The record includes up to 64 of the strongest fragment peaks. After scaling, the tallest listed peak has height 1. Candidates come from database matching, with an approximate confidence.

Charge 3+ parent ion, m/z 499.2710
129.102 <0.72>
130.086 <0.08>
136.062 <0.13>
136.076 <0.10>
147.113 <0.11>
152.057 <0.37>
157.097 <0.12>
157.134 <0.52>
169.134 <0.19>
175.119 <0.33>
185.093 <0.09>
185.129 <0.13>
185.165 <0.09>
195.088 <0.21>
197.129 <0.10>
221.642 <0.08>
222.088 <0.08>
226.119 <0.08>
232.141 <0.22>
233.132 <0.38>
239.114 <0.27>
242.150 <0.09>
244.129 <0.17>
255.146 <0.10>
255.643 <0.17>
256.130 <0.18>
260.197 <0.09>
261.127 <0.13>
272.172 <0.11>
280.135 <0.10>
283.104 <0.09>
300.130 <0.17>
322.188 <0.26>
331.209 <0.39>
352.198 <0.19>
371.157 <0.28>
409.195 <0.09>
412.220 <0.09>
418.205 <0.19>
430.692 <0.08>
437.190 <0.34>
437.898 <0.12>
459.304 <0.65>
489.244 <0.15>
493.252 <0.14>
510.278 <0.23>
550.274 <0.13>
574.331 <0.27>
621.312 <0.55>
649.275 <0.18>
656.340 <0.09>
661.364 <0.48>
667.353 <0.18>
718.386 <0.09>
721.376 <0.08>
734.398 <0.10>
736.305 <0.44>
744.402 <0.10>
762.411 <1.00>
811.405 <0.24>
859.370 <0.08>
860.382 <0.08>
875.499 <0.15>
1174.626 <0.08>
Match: ALHGNQITSDKVGR
Chance of being right: 0.99
Modified residues: none | Calculated monoisotopic mass: 1494.7903 Da | Backbone bonds with an ion: 11 of 13 | Protein's organism: Homo sapiens
Fragment ions: int VG-CO at 129.102; int VG at 157.097; a2 at 157.134; y1 at 175.119; b2 at 185.129; int HG at 195.088; y4-NH3(2+) at 221.642; y2 at 232.141; int QI at 242.150; int DK at 244.129; int GNQ at 300.130; b3 at 322.188; y3 at 331.209; int HGNQ at 437.190; y12(3+) at 437.898; y4 at 459.304; b5 at 493.252; y5 at 574.331; b6 at 621.312; y12(2+) at 656.340; y6 at 661.364; b7 at 734.398; y7-H2O at 744.402; y7 at 762.411; y8 at 875.499; y11 at 1174.626

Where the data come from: Taxon: Homo sapiens. The sample: clinical group: histologically normal; time: fetal; material: liver; extract: basic reversed-phase peptide fractionation; method: basic reversed-phase fractionation, LTQ Orbitrap Elite; fraction: 20. Fragmentation by HCD.